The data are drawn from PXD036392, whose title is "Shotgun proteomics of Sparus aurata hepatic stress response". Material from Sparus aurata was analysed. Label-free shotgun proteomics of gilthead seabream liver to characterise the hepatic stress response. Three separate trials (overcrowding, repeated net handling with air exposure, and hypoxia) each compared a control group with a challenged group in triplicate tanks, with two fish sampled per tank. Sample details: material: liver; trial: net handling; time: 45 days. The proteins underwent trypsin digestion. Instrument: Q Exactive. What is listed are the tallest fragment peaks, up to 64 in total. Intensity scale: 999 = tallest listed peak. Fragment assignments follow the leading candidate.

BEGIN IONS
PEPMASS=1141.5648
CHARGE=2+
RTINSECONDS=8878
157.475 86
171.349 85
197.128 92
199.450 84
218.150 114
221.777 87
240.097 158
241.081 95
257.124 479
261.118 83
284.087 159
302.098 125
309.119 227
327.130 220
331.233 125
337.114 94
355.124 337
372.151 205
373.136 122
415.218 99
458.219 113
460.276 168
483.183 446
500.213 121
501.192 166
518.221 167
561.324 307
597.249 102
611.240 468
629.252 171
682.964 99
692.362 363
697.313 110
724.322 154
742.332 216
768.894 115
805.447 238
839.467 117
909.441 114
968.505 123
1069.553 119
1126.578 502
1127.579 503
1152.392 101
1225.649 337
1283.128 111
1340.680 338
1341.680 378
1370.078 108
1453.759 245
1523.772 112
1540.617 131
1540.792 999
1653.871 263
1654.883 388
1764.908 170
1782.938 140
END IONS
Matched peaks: y_2 +AK 218.150, y_3 +L 331.233, y_4 +E 460.276, y_5 +T 561.324, y_6 +M 692.362, y_7 +L 805.447, y_8 +Y 968.505, y_9 +T 1069.553, y_10 +G 1126.578, y_11 +V 1225.649, y_12 +D 1340.680, y_13 +L 1453.759, y_14 +S 1540.792, y_15 +I 1653.871, b_3 +EDG 302.098, b_4 +A 373.136, b_5 +Q 501.192, b_6 +Q 629.252, b_7 +I 742.332, y_14-NH3 1523.772, y_16-NH3 1764.908, b_3-H2O 284.087, b_4-H2O 355.124, b_5-H2O 483.183, b_6-H2O 611.240, b_7-H2O 724.322, int(QQ) 257.124, int(DGAQ) 372.151, int(SLDV) 415.218, y_10 isotope 1127.579, y_12 isotope 1341.680, y_15 isotope 1654.883
Peptide call: EDGAQQISLDVGTYLMTELAK (near certain, 99%)
Molecular formula: C98H160N24O36S | Monoisotopic mass: 2281.1148 Da | Precursor error: +0.1 ppm | Explained intensity: 75% | Cleavages seen: 17 of 20 | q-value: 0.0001 | Source protein: Alanine--glyoxylate aminotransferase 2, mitochondrial (AGXT2, A0A671W0J8) | Taxon: Sparus aurata | Precursor neutral mass: 2281.115 Da